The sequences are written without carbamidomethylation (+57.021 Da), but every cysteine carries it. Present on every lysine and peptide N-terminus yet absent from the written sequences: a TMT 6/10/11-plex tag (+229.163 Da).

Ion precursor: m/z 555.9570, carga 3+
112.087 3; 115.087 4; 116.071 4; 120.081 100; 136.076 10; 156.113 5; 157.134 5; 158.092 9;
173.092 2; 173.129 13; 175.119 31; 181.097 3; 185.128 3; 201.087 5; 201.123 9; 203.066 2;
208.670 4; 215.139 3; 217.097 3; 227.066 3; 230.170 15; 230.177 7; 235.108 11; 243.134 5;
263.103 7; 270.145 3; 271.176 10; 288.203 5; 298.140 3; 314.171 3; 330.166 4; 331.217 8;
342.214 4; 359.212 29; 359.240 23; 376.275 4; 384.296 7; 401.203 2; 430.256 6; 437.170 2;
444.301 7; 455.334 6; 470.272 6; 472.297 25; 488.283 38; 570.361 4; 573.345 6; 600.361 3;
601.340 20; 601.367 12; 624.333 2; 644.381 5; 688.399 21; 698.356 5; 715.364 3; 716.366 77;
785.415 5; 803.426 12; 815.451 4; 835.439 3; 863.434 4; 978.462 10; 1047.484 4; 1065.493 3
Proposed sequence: EIEDFDSLEALR
Confidence: 99%
PTMs: only the fixed ones; Theoretical neutral mass: 1664.8460 Da; Error: +1.9 ppm; Matched intensity: 86%; Neutral mass: 1664.849 Da; Order not shown by the fragments: none
What each peak is:
175.119	y1
288.203	y2
359.240	y3
488.283	y4
601.367	y5
688.399	y6
803.426	y7
359.212	b1
472.297	b2
601.340	b3
716.366	b4
863.434	b5
978.462	b6
1065.493	b7
158.092	y1-NH3
271.176	y2-NH3
342.214	y3-NH3
470.272	y4-H2O
785.415	y7-H2O
698.356	b4-H2O
1047.484	b7-H2O
331.217	a1
444.301	a2
573.345	a3
835.439	a5
157.134	internal AL-CO
173.092	internal EA-CO
173.129	internal SL-CO
185.128	internal AL
201.087	internal EA
201.123	internal SL
203.066	internal DS
215.139	internal IE-CO
235.108	internal DF-CO
243.134	internal IE
263.103	internal DF
314.171	internal LEA
330.166	internal SLE
401.203	internal SLEA
112.087	Imm-R-NH3
120.081	Imm-F
230.170	whole tag

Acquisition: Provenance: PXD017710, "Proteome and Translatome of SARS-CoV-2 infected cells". organism=Homo sapiens. Recorded for this sample: run type: fraction series; material: cells; fraction: 2. Enzymatic digestion was performed using trypsin. Peptides were fragmented with HCD and the spectra were recorded on Q Exactive HF.